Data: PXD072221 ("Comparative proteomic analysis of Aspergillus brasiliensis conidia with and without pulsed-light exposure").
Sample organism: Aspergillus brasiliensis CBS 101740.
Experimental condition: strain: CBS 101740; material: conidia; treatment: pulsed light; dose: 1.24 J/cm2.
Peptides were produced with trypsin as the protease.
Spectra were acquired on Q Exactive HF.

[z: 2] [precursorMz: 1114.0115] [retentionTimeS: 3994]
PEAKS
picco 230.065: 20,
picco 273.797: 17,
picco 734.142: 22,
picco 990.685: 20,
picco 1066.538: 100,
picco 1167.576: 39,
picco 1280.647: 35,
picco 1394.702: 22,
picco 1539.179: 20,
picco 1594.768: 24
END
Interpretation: TSAEDEEANLTPNQYFEIR - 90%
Modified residues: none | Molecular formula: C95H143N25O37 | Monoisotopic mass: 2226.0077 Da | Cleavages seen: 5 of 18 | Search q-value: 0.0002 | Protein match: Lysine--tRNA ligase (ASPBRDRAFT_36867, A0A1L9V152) | Residues: 60-78 | Measured neutral mass: 2226.008 Da | Order not shown by the fragments: T1-E6, E7-A8, P12-R19
Fragment annotation:
1066.538 y8
1167.576 y9
1280.647 y10
1394.702 y11
1594.768 y13